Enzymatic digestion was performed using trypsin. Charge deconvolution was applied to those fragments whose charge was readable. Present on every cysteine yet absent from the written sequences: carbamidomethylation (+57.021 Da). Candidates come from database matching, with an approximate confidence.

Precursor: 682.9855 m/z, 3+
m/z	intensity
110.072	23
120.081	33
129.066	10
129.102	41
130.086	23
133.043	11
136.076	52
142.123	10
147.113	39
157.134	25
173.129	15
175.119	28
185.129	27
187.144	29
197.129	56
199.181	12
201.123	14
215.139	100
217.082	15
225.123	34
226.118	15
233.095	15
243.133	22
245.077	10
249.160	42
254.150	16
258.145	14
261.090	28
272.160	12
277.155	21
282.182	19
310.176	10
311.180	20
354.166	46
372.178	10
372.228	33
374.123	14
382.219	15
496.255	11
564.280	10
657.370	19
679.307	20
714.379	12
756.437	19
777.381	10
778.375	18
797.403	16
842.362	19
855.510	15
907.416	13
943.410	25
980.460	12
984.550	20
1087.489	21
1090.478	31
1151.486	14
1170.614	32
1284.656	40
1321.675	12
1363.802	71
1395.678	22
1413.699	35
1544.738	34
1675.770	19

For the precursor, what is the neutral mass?
By the relation M = (m/z − 1.00728) × 3, M is 2045.935 Da.

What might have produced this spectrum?
ELEMMENGEEVVREPQK
Match probability: 99%

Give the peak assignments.
- y1 +K, 147.113
- y3 +PQ, 372.228
- y5 +RE, 657.370
- y6 +V, 756.437
- y7 +V, 855.510
- y8 +E, 984.550
- y10 +GE, 1170.614
- y11 +N, 1284.656
- y12 +E, 1413.699
- y13 +M, 1544.738
- y14 +M, 1675.770
- b2 +EL, 243.133
- b3 +E, 372.178
- y1-H2O, 129.102
- y1-NH3, 130.086
- y2-NH3, 258.145
- y12-H2O, 1395.678
- b2-H2O, 225.123
- b3-H2O, 354.166
- a2, 215.139